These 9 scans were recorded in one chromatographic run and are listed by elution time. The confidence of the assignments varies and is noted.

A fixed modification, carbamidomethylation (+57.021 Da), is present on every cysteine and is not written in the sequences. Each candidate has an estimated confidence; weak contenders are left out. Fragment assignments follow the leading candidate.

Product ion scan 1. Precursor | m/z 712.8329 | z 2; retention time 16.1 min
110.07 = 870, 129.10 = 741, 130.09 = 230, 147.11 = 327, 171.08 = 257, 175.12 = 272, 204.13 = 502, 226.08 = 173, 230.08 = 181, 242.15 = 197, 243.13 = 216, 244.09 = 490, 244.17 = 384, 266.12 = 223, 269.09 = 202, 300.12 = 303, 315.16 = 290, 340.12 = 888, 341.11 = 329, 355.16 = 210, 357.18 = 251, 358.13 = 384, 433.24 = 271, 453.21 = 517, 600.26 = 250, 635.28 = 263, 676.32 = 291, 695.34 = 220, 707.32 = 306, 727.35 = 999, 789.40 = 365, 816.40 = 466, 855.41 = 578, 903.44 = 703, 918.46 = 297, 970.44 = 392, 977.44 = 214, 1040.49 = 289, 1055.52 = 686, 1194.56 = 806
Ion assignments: 175.12 y(1) | 816.40 y(7) | 903.44 y(8) | 1040.49 y(9) | 1194.56 y(11) | 110.07 imm. H
Rank 1: ETPGHSGWAETPR
Confidence: 0.90

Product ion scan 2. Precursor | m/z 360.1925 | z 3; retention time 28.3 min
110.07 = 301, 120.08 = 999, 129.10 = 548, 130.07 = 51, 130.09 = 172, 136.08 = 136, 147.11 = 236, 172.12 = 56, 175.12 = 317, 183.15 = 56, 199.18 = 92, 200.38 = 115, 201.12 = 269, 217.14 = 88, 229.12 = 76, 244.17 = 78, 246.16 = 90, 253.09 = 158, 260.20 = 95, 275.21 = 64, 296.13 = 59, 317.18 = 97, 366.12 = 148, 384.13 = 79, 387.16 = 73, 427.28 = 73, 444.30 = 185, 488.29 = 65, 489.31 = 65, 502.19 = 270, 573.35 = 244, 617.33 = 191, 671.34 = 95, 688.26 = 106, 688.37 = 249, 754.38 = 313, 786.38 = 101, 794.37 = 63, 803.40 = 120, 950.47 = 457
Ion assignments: 175.12 y(1) | 444.30 y(3) | 573.35 y(4) | 688.37 y(5) | 803.40 y(6) | 950.47 y(7) | 427.28 y(3)-17 | 671.34 y(5)-17 | 786.38 y(6)-17 | 120.08 imm. F
Rank 1: KFDDELRR
Confidence: 0.99

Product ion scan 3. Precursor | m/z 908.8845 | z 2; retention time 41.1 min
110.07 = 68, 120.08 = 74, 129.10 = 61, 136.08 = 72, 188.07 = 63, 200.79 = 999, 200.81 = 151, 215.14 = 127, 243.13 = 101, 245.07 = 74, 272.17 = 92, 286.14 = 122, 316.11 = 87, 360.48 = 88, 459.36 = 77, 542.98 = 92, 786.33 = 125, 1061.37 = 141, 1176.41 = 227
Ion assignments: 786.33 y(6) | 1176.41 y(9) | 243.13 b(2) | 129.10 y(1)-18 | 215.14 a(2) | 286.14 int GEV | 316.11 int EGE | 136.08 imm. Y
Rank 1: LEGEVIDCDYEESMK
Confidence: 0.60

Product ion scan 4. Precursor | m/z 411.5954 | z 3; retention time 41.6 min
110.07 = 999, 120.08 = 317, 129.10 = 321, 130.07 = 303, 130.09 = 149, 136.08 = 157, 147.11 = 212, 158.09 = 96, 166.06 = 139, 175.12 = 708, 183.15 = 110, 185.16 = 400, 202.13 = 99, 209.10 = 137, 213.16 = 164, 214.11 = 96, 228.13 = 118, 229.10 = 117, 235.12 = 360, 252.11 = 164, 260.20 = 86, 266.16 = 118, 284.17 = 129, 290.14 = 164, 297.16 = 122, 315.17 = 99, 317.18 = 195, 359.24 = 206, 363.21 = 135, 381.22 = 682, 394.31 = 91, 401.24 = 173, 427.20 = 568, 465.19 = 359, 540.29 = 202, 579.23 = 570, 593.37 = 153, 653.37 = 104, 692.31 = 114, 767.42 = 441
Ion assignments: 147.11 y(1) | 284.17 y(2) | 381.22 y(3) | 593.37 y(5) | 213.16 b(2) | 129.10 y(1)-18 | 130.09 y(1)-17 | 266.16 y(2)-18 | 363.21 y(3)-18 | 185.16 a(2) | 297.16 int LNS-18 | 315.17 int LNS | 110.07 imm. H
Rank 1: IVLNSIVLPHK
Confidence: 0.99

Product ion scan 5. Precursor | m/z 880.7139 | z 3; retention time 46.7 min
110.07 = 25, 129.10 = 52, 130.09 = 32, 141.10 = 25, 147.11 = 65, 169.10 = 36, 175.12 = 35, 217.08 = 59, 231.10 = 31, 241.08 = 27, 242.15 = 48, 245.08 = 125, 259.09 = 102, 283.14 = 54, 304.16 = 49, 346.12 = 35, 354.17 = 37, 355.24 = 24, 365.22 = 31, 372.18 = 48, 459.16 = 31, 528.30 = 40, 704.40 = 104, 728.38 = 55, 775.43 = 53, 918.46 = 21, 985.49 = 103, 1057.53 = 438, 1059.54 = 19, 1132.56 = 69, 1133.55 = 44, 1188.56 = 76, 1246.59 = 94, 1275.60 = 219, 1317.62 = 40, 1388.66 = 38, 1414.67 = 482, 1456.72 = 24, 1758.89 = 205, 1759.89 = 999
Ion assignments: 147.11 y(1) | 365.22 y(3) | 704.40 y(6) | 775.43 y(7) | 129.10 y(1)-18 | 130.09 y(1)-17
Rank 1: AGDNSEMESVEDEDDNKAPELFAK
Confidence: 0.60
Apparently also in the isolation window: DETPANFEQAEHMIK, 2+, precursor 880.40. Ions: 245.08 b(2) | 346.12 b(3) | 528.30 y(4) | 1246.59 y(10) | 1317.62 y(11) | 1414.67 y(12)

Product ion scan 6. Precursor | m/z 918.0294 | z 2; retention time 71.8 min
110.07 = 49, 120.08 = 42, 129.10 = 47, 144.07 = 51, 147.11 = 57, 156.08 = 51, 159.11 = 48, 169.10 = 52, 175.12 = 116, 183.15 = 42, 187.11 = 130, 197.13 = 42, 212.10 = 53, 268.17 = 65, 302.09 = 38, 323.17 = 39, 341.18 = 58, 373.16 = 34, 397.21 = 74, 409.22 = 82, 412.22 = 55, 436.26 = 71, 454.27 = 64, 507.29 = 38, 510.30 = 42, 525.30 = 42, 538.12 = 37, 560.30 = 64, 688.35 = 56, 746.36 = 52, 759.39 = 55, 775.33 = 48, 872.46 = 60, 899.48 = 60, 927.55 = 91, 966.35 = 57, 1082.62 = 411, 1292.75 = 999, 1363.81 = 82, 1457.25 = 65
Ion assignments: 156.08 y(1) | 560.30 y(5) | 688.35 y(7) | 759.39 y(8) | 1082.62 y(11) | 1292.75 y(13) | 187.11 b(2) | 169.10 b(2)-18 | 454.27 b(5)-18 | 525.30 b(6)-18 | 159.11 a(2) | 268.17 int GPL | 341.18 int TAAP | 110.07 imm. H
Rank 1: SVLTAAPLPLLAAGHGPLH
Confidence: 0.99

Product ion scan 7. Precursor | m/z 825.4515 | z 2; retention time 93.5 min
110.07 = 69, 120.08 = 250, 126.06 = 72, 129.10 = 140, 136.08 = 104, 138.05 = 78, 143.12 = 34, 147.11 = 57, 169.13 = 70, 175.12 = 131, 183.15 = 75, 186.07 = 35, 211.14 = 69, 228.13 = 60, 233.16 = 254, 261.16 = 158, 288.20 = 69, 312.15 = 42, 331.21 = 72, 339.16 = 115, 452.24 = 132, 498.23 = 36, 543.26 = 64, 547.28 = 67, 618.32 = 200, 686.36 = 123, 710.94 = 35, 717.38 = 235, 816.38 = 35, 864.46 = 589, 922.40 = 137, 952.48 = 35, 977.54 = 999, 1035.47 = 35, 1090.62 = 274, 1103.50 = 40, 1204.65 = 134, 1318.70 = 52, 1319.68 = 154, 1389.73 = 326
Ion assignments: 175.12 y(1) | 331.21 y(3) | 547.28 y(5) | 618.32 y(6) | 717.38 y(7) | 864.46 y(8) | 977.54 y(9) | 1090.62 y(10) | 1204.65 y(11) | 1318.70 y(12) | 1389.73 y(13) | 261.16 b(2) | 1319.68 b(12) | 543.26 b(5)-17 | 233.16 a(2) | 228.13 int NI | 120.08 imm. F
Rank 1: LFANNILFVASEVGR
Confidence: 0.99

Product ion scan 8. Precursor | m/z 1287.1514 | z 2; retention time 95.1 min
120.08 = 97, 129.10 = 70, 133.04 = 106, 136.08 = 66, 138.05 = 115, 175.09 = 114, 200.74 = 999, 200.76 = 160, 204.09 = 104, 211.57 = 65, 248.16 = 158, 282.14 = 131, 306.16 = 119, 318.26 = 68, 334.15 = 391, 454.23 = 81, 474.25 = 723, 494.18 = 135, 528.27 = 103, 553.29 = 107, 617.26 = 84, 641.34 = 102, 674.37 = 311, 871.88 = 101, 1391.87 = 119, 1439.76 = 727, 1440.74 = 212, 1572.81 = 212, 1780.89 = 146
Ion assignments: 248.16 y(2) | 474.25 y(4) | 674.37 y(6) | 1439.76 y(13) | 334.15 b(2) | 494.18 b(3) | 129.10 y(1)-18 | 306.16 a(2) | 454.23 int ELPN | 528.27 int PTTVE | 641.34 int PTTVEL | 120.08 imm. F | 133.04 imm. C(cam)
Rank 1: FWCPTTVELPNEIVNVSLPETK
Confidence: 0.90

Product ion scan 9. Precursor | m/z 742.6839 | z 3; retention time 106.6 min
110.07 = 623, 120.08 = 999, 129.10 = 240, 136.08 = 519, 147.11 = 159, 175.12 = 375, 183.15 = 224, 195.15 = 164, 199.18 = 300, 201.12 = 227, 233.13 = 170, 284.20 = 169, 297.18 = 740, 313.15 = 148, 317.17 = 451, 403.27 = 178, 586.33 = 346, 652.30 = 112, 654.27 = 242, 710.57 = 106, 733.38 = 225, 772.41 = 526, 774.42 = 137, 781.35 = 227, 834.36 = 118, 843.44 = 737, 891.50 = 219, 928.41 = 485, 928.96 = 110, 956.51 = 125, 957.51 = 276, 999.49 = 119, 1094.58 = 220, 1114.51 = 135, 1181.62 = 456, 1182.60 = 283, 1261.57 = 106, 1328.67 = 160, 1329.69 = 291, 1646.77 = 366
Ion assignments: 175.12 y(1) | 652.30 y(5) | 781.35 y(6) | 928.41 y(7) | 1114.51 y(9) | 1261.57 y(10) | 654.27 b(6) | 834.36 b(8)-18 | 110.07 imm. H | 120.08 imm. F | 136.08 imm. Y
Rank 1: HALGDCPTLFSVFEYENAR
Confidence: 0.90

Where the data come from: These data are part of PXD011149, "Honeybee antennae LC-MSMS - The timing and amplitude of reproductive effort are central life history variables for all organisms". Sample source (organism): Apis mellifera. The study asks why honey bees selected for royal jelly production raise far more queens, focusing on sensory differences in nurse bees. Antennal proteomes of nurse bees from unselected Italian bees and royal jelly bees (3 colonies each) were compared by label-free quantification. The proteins were cleaved with trypsin. Acquisition was done on Q Exactive.